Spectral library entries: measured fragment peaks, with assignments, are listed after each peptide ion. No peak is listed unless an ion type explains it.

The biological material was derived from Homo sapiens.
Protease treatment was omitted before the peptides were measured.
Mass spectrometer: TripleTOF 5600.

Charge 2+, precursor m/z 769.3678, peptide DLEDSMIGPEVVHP
201.116	572 (a2)
229.117	266 (b2)
253.120	357 (y2)
358.164	276 (b3)
425.245	286 (internal PEVV)
677.380	195 (y6)
691.270	322 (b6)
734.385	999 (y7)
804.360	263 (b7)
847.462	840 (y8)
978.521	241 (y9)
1065.522	166 (y10)
1180.620	173 (y11)
1309.632	181 (y12)
Conf.: firm, 99%